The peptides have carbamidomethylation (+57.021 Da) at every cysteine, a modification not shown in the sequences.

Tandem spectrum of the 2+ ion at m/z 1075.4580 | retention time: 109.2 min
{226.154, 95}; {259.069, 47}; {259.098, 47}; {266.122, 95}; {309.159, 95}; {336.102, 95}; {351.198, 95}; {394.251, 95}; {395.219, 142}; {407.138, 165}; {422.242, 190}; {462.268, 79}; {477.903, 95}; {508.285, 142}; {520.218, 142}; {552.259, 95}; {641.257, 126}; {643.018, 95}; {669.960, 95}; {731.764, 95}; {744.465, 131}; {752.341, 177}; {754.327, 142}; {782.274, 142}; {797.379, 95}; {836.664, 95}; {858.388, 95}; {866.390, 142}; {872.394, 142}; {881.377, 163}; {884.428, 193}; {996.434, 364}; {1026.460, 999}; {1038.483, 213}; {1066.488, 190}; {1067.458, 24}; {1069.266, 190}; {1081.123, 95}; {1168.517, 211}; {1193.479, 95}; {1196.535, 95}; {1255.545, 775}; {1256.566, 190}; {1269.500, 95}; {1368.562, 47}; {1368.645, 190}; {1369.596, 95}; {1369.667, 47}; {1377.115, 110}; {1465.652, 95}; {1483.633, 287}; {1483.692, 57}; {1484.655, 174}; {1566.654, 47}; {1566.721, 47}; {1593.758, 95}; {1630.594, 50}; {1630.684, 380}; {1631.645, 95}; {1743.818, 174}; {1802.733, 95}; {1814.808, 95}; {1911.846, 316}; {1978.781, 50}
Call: AS(+79.97)PALM(+15.99)DLSTADEEDLYGR
Confidence: firm, 99%
Chemical formula: C86H137N22O38PS
Calculated monoisotopic mass: 2148.8922 Da
Precursor error: +4.3 ppm
Intensity explained: 54%
Bonds covered: 12 of 18
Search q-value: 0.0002
Observed mass: 2148.901 Da
Explained peaks:
508.285	y4
996.434	y8
1067.458	y9
1168.517	y10
1255.545	y11
1368.645	y12
1483.633	y13
1630.684	y14
872.394	y15^2
1814.808	y16
1911.846	y17
336.102	b3
407.138	b4
520.218	b5
782.274	b7
1269.500	b12
1465.652	y13-H2O
309.159	b4-H3PO4
422.242	b5-H3PO4
797.379	b8-H3PO4
884.428	b9-H3PO4
1026.460	precursor-H3PO4^2

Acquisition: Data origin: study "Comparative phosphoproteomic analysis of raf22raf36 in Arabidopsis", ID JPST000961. Species: Arabidopsis thaliana. Cleaved with trypsin. Data were collected on TripleTOF 5600.